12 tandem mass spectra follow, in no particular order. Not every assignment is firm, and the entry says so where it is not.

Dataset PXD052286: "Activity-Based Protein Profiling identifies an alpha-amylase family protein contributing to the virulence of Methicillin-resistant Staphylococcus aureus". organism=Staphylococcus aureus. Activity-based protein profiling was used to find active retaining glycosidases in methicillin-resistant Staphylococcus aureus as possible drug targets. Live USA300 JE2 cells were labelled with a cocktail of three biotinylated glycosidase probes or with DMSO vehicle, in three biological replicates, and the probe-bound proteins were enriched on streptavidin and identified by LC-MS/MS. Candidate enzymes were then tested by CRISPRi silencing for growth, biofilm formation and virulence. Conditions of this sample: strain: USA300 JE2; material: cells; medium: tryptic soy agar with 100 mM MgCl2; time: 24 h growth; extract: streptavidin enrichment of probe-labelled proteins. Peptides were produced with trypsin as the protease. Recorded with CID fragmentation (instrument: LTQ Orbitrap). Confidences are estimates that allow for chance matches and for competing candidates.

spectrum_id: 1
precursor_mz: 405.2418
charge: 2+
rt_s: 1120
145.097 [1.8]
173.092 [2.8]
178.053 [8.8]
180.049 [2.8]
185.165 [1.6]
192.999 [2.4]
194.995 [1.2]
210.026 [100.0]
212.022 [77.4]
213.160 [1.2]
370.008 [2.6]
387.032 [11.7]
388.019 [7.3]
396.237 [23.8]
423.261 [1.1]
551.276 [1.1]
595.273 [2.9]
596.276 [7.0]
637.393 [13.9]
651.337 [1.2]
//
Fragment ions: none made
Match: no confident match

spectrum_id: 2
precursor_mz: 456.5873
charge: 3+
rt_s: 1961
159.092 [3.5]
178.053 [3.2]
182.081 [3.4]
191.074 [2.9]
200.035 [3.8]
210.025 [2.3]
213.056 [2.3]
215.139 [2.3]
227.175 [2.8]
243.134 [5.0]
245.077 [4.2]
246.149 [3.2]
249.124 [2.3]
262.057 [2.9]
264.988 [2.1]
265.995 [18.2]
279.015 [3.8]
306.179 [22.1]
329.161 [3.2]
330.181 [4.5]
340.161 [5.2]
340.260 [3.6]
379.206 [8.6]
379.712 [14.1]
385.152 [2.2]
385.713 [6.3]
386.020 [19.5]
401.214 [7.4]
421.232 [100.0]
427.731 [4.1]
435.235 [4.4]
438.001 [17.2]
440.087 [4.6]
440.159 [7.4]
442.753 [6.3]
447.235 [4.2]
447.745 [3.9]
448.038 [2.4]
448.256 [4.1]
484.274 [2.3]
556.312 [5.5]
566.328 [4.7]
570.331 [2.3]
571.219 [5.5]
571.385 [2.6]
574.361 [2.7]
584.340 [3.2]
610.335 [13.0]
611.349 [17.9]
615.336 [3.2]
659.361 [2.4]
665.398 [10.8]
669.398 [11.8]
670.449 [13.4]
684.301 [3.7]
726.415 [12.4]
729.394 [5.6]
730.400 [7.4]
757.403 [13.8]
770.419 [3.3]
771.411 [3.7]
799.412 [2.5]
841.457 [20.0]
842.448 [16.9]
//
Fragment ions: none made
Match: none found

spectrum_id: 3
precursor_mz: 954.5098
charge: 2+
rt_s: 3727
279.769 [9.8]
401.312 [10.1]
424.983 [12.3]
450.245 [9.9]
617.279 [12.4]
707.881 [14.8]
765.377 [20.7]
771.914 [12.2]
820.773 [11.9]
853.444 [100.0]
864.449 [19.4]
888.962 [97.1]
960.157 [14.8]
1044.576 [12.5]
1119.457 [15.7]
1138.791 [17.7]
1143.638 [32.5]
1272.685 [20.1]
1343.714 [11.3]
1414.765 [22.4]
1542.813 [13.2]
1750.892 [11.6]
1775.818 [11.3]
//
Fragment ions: y7 765.377 | y8 864.449 | b10 1044.576 | b11 1143.638 | b12 1272.685 | b13 1343.714 | b14 1414.765 | b15 1542.813
Match: VFLLGATNEVVEAAQYAL (very likely, 90%)
Monoisotopic mass: 1907.0040 Da | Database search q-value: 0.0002

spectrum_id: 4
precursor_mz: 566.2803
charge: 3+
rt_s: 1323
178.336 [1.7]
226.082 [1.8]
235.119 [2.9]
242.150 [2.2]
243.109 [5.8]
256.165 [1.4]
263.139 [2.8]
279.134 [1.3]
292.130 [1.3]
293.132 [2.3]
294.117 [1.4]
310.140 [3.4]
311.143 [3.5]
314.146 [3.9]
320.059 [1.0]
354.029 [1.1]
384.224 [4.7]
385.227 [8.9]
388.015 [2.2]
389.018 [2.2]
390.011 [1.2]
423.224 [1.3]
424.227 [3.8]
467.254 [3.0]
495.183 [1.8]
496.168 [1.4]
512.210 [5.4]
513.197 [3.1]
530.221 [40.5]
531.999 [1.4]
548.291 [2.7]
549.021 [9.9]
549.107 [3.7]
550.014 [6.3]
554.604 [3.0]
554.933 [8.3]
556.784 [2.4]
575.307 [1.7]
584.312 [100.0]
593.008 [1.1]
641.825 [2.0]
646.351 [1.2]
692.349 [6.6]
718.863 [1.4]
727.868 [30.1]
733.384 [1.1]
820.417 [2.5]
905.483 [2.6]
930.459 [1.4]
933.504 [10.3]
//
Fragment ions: y2 263.139 | y9 933.504 | y9^2 467.254 | y11^2 584.312 | y12^2 641.825 | y13^2 692.349 | y14^2 727.868 | b2 243.109 | b3 314.146 | b5 530.221 | y11-H2O^2 575.307 | y14-H2O^2 718.863 | b2-NH3 226.082 | b5-H2O 512.210 | b5-NH3 513.197 | int PH 235.119
Match: NQATDPHPTGSSLKPF (very likely, 90%)
Monoisotopic mass: 1695.8216 Da | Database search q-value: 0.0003

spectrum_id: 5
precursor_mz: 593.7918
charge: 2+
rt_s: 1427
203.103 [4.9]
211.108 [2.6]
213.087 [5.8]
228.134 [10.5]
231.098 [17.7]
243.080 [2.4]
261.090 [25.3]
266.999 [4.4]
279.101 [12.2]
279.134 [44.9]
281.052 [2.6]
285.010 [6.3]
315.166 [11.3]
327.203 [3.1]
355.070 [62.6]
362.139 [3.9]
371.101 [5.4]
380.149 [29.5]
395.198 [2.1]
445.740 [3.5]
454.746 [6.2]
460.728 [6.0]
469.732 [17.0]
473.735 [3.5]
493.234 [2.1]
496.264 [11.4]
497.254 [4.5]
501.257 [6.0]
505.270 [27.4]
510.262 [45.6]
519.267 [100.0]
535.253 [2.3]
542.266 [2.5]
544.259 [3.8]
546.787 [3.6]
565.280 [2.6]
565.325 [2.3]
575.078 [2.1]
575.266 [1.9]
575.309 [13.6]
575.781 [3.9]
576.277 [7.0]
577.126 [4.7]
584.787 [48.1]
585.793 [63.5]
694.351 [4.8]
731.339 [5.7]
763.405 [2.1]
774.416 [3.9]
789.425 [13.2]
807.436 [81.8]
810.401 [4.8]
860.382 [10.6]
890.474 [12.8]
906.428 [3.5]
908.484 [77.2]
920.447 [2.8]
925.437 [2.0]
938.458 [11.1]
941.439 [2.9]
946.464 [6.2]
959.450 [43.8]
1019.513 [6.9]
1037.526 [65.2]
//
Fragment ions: y2 279.101 | y3 380.149 | y4 493.234 | y6 731.339 | y7 860.382 | y8 959.450 | y9^2 544.259 | b2 228.134 | b3 327.203 | b6 694.351 | b7 807.436 | b8 908.484 | b8^2 454.746 | b9 1037.526 | b9^2 519.267 | y2-H2O 261.090 | y3-H2O 362.139 | y8-H2O 941.439 | y9-H2O^2 535.253 | b2-NH3 211.108 | b5-NH3 576.277 | b7-H2O 789.425 | b8-H2O 890.474 | b8-H2O^2 445.740 | b9-H2O 1019.513 | b9-H2O^2 510.262 | p-H2O^2 584.787 | int TE-CO 203.103 | int TE-H2O 213.087 | int TE 231.098
Match: VQVEHTITEM (near certain, 99%)
Monoisotopic mass: 1185.5700 Da | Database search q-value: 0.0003

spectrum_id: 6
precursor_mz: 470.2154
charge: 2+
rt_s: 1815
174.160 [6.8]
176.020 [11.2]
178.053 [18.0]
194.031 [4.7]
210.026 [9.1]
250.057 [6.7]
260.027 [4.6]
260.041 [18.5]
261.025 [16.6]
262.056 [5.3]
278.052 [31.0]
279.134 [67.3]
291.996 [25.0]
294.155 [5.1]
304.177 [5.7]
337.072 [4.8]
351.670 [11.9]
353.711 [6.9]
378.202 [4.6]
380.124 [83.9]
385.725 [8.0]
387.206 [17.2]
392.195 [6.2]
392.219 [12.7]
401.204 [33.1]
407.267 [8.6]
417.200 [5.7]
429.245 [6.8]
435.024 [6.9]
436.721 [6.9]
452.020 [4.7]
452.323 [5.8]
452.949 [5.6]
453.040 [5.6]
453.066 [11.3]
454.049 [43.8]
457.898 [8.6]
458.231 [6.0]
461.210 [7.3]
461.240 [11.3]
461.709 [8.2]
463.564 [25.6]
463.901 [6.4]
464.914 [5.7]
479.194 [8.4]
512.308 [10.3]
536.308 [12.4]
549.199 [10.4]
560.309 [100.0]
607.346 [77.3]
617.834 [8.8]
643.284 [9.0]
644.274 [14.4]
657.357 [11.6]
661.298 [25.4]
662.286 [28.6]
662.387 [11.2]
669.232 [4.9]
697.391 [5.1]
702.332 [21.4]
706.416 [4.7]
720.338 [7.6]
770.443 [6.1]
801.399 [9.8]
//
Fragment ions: none made
Match: unidentified

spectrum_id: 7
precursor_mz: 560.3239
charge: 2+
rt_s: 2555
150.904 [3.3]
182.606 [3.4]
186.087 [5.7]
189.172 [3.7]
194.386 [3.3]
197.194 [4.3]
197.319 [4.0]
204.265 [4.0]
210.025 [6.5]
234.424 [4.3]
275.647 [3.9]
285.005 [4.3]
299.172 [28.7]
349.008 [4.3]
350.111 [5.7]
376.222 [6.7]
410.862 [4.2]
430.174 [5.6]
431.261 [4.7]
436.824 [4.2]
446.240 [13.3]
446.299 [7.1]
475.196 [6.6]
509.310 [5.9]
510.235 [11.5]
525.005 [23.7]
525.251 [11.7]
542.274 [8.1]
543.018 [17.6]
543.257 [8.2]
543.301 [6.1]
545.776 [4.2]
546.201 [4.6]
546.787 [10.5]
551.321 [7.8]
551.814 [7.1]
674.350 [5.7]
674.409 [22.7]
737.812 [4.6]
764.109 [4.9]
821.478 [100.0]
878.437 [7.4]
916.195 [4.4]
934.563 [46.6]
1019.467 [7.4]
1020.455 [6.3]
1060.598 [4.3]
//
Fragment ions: y4 446.299 | y6 674.409 | y7 821.478 | y8 934.563 | b2 186.087 | b3 299.172 | b4 446.240 | b6 674.350 | b5-H2O 543.257 | p-H2O^2 551.321 | p-NH3^2 551.814
Match: NALFDISVLK (toss-up, 60%)

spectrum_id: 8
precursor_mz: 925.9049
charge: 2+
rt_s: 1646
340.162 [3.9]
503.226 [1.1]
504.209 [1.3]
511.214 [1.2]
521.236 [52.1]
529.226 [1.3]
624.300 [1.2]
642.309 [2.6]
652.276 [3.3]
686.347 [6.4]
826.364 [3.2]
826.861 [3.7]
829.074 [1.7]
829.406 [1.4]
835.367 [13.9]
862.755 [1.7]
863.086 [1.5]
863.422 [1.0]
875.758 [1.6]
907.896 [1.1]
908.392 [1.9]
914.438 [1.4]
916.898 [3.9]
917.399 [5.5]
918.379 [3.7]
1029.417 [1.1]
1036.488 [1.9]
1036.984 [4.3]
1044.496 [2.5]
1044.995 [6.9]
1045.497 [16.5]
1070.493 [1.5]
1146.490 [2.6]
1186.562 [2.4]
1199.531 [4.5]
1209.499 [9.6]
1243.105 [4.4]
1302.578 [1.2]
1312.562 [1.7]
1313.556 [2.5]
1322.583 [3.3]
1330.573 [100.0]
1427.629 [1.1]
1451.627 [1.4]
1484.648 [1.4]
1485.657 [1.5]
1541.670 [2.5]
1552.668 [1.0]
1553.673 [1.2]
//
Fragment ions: y5 521.236 | y6 652.276 | y8 918.379 | y10 1209.499 | y11 1322.583 | y12 1451.627 | y13 1552.668 | b5 529.226 | b6 642.309 | b9 1070.493 | b10 1199.531 | b11 1330.573 | b12 1427.629 | b13 1484.648 | b14 1541.670 | b15^2 835.367 | y5-NH3 504.209 | y9-NH3 1029.417 | b5-H2O 511.214 | b6-H2O 624.300 | b11-H2O 1312.562 | b11-NH3 1313.556 | b15-H2O^2 826.364 | b15-NH3^2 826.861 | a11 1302.578 | p-H2O^2 916.898 | p-NH3^2 917.399 | int PGGQ 340.162 | b13 13C 1485.657 | y13 13C 1553.673
Match: SPNTEIYQHEMPGGQY (near certain, 99%)
Monoisotopic mass: 1849.7941 Da | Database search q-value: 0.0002

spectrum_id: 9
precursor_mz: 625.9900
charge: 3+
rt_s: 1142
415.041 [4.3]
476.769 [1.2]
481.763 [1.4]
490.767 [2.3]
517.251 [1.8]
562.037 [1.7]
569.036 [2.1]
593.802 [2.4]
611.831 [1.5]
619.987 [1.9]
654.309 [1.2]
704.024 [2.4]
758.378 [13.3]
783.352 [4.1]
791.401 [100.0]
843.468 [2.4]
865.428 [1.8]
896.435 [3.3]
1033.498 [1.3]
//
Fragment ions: y5 654.309 | y6 783.352 | y7 896.435 | y8 1033.498 | y8^2 517.251 | b8 843.468 | b9^2 490.767 | b11^2 611.831 | b15^2 865.428 | b9-H2O^2 481.763 | p-H2O^3 619.987
Match: RGITINTSHIEYQTDK (very likely, 90%)
Monoisotopic mass: 1874.9486 Da | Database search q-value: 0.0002

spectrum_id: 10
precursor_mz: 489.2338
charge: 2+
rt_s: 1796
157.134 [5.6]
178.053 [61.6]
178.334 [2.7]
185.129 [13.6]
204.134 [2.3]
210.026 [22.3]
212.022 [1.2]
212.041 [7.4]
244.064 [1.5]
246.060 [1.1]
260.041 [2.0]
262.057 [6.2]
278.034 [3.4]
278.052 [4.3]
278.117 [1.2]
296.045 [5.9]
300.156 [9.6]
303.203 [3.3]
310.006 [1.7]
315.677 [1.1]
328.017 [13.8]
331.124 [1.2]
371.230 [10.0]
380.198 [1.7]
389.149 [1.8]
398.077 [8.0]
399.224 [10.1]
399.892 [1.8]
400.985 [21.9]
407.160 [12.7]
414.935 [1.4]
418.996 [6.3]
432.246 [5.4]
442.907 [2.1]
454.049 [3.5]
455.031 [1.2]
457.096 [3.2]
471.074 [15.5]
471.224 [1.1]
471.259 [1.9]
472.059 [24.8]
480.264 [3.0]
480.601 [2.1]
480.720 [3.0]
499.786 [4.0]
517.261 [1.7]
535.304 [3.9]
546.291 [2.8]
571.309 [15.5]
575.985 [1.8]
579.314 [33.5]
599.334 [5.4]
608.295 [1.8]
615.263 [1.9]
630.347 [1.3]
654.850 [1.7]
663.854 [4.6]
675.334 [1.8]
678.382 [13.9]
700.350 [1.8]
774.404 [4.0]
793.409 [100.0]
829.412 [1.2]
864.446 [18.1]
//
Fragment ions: none made
Match: no peptide assigned

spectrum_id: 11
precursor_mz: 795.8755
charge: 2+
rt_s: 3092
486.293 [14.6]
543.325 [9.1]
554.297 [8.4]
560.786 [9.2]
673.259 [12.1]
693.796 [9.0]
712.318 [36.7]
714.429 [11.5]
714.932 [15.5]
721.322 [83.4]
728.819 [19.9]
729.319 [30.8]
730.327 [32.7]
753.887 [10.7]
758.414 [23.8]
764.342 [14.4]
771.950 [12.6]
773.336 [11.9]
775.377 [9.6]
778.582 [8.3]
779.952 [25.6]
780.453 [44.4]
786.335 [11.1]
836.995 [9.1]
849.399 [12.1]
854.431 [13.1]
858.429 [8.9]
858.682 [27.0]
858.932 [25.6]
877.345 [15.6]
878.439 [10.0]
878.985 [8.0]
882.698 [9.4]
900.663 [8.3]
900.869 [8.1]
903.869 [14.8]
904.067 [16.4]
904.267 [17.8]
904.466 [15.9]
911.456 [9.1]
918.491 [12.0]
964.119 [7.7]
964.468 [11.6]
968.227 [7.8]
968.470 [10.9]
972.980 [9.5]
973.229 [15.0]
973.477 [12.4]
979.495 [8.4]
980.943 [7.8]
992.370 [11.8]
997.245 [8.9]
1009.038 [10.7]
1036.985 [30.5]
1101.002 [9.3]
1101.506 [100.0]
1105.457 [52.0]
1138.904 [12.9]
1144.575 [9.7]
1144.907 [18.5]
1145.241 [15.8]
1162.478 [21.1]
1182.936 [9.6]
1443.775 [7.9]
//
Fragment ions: y5 486.293 | y9 918.491 | b6 673.259 | b8 877.345 | b9 992.370 | b10 1105.457 | b11 1162.478 | b14^2 730.327 | b14-H2O^2 721.322
Match: HESDGFGFDLGPSIL (very likely, 85%)
Monoisotopic mass: 1589.7362 Da | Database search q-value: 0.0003

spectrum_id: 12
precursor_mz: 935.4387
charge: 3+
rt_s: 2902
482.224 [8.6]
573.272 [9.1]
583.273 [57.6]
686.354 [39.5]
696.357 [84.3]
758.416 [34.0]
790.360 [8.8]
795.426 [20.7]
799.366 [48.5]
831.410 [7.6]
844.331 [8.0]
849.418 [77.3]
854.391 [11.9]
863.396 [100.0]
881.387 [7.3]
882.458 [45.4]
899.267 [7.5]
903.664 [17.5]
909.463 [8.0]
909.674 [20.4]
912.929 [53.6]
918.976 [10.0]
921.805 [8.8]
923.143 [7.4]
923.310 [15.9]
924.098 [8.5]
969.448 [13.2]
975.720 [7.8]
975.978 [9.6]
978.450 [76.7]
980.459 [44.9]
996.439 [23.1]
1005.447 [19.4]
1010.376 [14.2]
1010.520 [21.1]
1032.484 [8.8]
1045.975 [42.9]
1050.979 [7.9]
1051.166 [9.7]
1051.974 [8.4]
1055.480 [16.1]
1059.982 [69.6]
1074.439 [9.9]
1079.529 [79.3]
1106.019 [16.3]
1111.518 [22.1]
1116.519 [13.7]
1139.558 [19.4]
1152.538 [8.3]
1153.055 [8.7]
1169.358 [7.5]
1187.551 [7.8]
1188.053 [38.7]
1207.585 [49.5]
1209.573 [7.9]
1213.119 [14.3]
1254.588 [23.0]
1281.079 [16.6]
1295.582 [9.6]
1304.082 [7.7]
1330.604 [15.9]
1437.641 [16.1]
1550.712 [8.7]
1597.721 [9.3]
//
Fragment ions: y4 482.224 | y5 583.273 | y6 696.357 | y7 795.426 | y8 882.458 | y9 1010.520 | y10 1139.558 | y11 1254.588 | y14 1597.721 | y14^2 799.366 | y15^2 863.396 | y16^2 912.929 | y17^2 978.450 | y18^2 1059.982 | y19^2 1116.519 | b6 573.272 | b7 686.354 | b8 849.418 | b9 980.459 | b10 1079.529 | b11 1207.585 | b13 1437.641 | b14 1550.712 | y14-H2O^2 790.360 | y15-H2O^2 854.391 | y17-H2O^2 969.448 | y18-H2O^2 1050.979 | b8-H2O 831.410
Match: VVGDMALYMVQN[Deamidated]DLDEQSVITDGYK (very likely, 95%)
Monoisotopic mass: 2803.2932 Da | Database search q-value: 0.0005